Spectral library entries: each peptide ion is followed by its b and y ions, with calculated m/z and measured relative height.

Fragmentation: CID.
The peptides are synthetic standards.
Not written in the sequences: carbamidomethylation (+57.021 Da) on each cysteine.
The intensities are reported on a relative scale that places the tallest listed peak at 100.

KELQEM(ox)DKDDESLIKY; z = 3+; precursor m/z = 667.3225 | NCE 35
258.145|2(b2)  310.176|15(y2)  371.229|3(b3)  423.260|4(y3)  499.287|3(b4)  536.344|4(y4)  555.787|4(y9^2)  567.261|11(b9^2)
613.301|14(y10^2)  623.376|7(y5)  624.774|17(b10^2)  628.330|5(b5)  686.819|4(y11^2)  689.296|4(b11^2)  732.812|6(b12^2)  751.340|3(y12^2)
752.419|7(y6)  775.365|11(b6)  789.354|36(b13^2)  815.369|5(y13^2)  845.896|100(b14^2)  867.446|5(y7)  871.911|25(y14^2)  890.392|8(b7)
909.943|13(b15^2)  936.433|47(y15^2)  982.473|6(y8)  1018.487|1(b8)  1133.514|2(b9)  1248.541|1(b10)

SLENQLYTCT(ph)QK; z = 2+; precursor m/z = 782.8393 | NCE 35
275.171|3(y2)  330.166|5(b3)  440.667|2(y6^2)  444.209|5(b4)  456.185|14(y3)  561.238|1(y8^2)  572.267|14(b5)  616.216|24(y4)
618.260|9(y9^2)  682.781|25(y10^2)  685.352|36(b6)  717.264|94(y5)  739.323|4(y11^2)  848.415|22(b7)  880.327|100(y6)  949.463|7(b8)
993.411|49(y7)  1109.493|7(b9)  1121.470|6(y8)  1235.513|13(y9)  1364.555|2(y10)  1418.566|2(b11)

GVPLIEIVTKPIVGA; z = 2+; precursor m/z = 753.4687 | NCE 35
246.145|5(y3)  367.234|4(b4)  456.282|41(y5)  480.318|12(b5)  525.832|7(b10^2)  574.358|6(b11^2)  584.377|63(y6)  609.361|12(b6)
626.897|3(y12^2)  630.900|15(b12^2)  675.424|50(y13^2)  680.434|100(b13^2)  685.424|43(y7)  708.945|77(b14^2)  722.445|46(b7)  724.958|18(y14^2)
784.493|21(y8)  821.513|42(b8)  897.577|7(y9)  922.561|56(b9)  1026.619|8(y10)  1050.656|62(b10)  1139.703|2(y11)  1260.793|33(b12)
1359.861|3(b13)

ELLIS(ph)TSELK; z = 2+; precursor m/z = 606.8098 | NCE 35
243.134|32(b2)  260.197|13(y2)  289.163|2(y5^2)  356.218|12(b3)  389.239|8(y3)  429.204|9(y7^2)  469.302|12(b4)  476.271|24(y4)
485.746|34(y8^2)  542.289|17(y9^2)  577.319|19(y5)  636.300|2(b5)  737.348|5(b6)  744.318|100(y6)  824.380|5(b7)  857.402|40(y7)
953.423|6(b8)  970.486|42(y8)  1066.507|8(b9)  1083.570|4(y9)

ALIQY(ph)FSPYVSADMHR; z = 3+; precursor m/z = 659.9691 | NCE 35
298.213|11(b3)  358.661|7(y6^2)  426.271|7(b4)  443.218|7(y3)  538.253|50(y9^2)  558.245|18(y4)  629.282|21(y5)  669.301|4(b5)
716.314|36(y6)  776.818|79(y12^2)  815.383|18(y7)  816.369|11(b6)  840.847|71(y13^2)  897.389|100(y14^2)  902.394|7(b15^2)  903.401|11(b7)
1075.499|11(y9)  1163.517|11(b9)

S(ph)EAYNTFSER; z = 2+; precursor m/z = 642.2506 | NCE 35
297.048|16(b2)  304.162|6(y2)  368.085|80(b3)  391.194|53(y3)  458.712|10(y7^2)  494.230|11(y8^2)  531.149|36(b4)  538.262|30(y4)
558.751|3(y9^2)  746.239|7(b6)  753.353|88(y6)  893.308|6(b7)  916.416|100(y7)  987.453|30(y8)  1109.382|3(b9)

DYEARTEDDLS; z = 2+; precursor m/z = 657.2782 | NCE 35
219.134|1(y2)  279.098|2(b2)  408.140|2(b3)  449.188|1(y4)  479.177|2(b4)  490.701|2(b8^2)  518.233|2(y9^2)  548.215|9(b9^2)
578.230|2(y5)  599.765|6(y10^2)  604.757|100(b10^2)  635.278|12(b5)  679.278|3(y6)  736.326|4(b6)  835.379|7(y7)  865.369|6(b7)
906.416|4(y8)  980.396|4(b8)  1035.459|3(y9)  1095.422|18(b9)  1208.507|2(b10)

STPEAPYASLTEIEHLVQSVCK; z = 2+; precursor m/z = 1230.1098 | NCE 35
406.212|1(y3)  415.182|1(b4)  486.219|2(b5)  493.244|8(y4)  621.302|8(y5)  720.371|12(y6)  746.336|2(b7)  778.411|1(y13^2)
817.373|2(b8)  821.927|1(y14^2)  833.455|8(y7)  857.446|2(y15^2)  870.428|1(b16^2)  904.405|5(b9)  919.962|1(b17^2)  970.514|18(y8)
987.504|54(y17^2)  1017.489|3(b10)  1023.022|27(y18^2)  1027.507|1(b19^2)  1077.042|1(b20^2)  1087.544|2(y19^2)  1099.556|21(y9)  1118.536|4(b11)
1136.070|100(y20^2)  1186.594|4(y21^2)  1212.641|39(y10)  1247.579|1(b12)  1341.683|10(y11)  1360.663|2(b13)  1442.731|18(y12)  1489.706|3(b14)
1555.815|7(y13)  1626.765|5(b15)  1642.847|16(y14)  1713.884|6(y15)  1739.849|6(b16)  1838.917|10(b17)  1876.947|1(y16)  1966.976|5(b18)
1974.000|20(y17)

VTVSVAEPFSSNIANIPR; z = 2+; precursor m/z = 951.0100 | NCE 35
272.172|4(y2)  385.256|6(y3)  387.224|2(b4)  486.292|3(b5)  499.299|6(y4)  557.329|2(b6)  570.336|15(y5)  683.420|3(y6)
686.372|8(b7)  797.463|4(y7)  801.418|4(y15^2)  850.952|1(y16^2)  884.495|9(y8)  901.476|1(y17^2)  930.493|3(b9)  971.527|6(y9)
1017.525|2(b10)  1118.595|2(y10)  1215.648|100(y11)  1218.600|1(b12)  1331.684|6(b13)  1344.691|25(y12)  1402.721|4(b14)  1415.728|22(y13)
1514.796|2(y14)  1516.764|5(b15)  1629.848|19(b16)

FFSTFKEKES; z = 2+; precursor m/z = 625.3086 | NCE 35
235.092|3(y2)  295.144|19(b2)  363.187|6(y3)  379.697|2(b6^2)  382.176|6(b3)  384.200|1(y6^2)  434.724|3(y7^2)  444.219|2(b7^2)
478.240|37(y8^2)  483.224|2(b4)  492.230|10(y4)  508.266|8(b8^2)  551.774|11(y9^2)  572.787|100(b9^2)  630.292|1(b5)  758.387|3(b6)
767.393|22(y6)  868.441|20(y7)  887.430|10(b7)  955.473|69(y8)  1015.525|23(b8)  1102.542|2(y9)  1144.567|1(b9)

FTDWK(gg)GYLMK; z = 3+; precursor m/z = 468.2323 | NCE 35
147.113|6(y1)  249.123|17(b2)  278.153|12(y2)  306.165|2(y5^2)  364.150|10(b3)  391.237|23(y3)  396.687|43(b5^2)  425.198|10(b6^2)
427.234|31(y6^2)  506.730|6(b7^2)  520.273|32(y7^2)  550.230|17(b4)  554.301|15(y4)  563.272|6(b8^2)  577.787|89(y8^2)  611.322|100(y5)
628.792|58(b9^2)  792.367|2(b5)  849.389|2(b6)  853.460|3(y6)  1012.452|2(b7)  1125.536|1(b8)

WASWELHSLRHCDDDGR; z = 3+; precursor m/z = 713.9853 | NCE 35
231.601|1(y4^2)  232.140|23(y2)  258.124|4(b2)  345.156|7(b3)  347.167|11(y3)  369.130|2(y6^2)  437.659|3(y7^2)  462.194|9(y4)
499.230|3(b8^2)  515.710|6(y8^2)  531.235|3(b4)  572.252|3(y9^2)  577.221|3(y5)  615.768|22(y10^2)  633.823|6(b10^2)  660.278|7(b5)
684.297|31(y11^2)  702.352|26(b11^2)  737.252|4(y6)  740.839|22(y12^2)  773.362|2(b6)  782.367|6(b12^2)  805.360|12(y13^2)  839.881|9(b13^2)
874.311|6(y7)  897.394|12(b14^2)  898.400|35(y14^2)  910.421|9(b7)  941.916|100(y15^2)  954.908|88(b15^2)  977.435|21(y16^2)  983.418|2(b16^2)
997.453|3(b8)  1110.537|2(b9)

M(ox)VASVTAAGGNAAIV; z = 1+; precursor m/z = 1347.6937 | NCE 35
601.330|1(y7)  672.367|6(y8)  676.333|3(b7)  743.405|5(y9)  747.371|6(b8)  804.392|3(b9)  844.452|10(y10)  861.413|3(b10)
943.521|4(y11)  975.456|13(b11)  1030.553|5(y12)  1046.494|52(b12)  1101.590|6(y13)  1117.531|45(b13)  1230.615|100(b14)